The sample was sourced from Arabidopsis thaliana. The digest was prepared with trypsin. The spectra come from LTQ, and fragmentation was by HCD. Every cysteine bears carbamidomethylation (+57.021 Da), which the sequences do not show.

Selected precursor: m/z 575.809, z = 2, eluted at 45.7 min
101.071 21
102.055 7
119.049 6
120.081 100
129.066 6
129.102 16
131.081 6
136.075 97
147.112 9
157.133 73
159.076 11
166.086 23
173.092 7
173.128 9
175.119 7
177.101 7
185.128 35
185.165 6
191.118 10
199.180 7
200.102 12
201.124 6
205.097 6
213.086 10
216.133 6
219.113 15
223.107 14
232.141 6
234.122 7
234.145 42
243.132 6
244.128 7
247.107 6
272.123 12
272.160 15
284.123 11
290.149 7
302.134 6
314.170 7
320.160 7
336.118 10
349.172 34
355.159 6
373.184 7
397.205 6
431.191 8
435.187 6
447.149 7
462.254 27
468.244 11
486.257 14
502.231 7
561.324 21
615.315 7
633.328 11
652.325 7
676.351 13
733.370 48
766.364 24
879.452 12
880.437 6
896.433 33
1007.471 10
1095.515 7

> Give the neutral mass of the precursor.
From (m/z − 1.00728) × 2 we get 1149.603 Da.

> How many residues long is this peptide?
It contains 10 residues.

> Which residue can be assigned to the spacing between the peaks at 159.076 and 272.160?
The residue mass of leucine or isoleucine (L/I) is 113.084, which matches the gap of 113.084.

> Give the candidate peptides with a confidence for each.
SALLNCFLGR (prob. 99%)

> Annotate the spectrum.
120.08 -> F immonium, 131.08 -> a2, 159.08 -> b2, 175.12 -> y1, 232.14 -> y2, 272.16 -> b3, 652.33 -> y5, 766.36 -> y6, 879.45 -> y7

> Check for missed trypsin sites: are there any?
There are none.

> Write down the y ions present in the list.
y1, y2, y5, y6 and y7.

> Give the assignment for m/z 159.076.
The ion at m/z 159.076 is b2, corresponding to the first 2 residues (SA), charge 1+.

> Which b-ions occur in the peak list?
b2 and b3.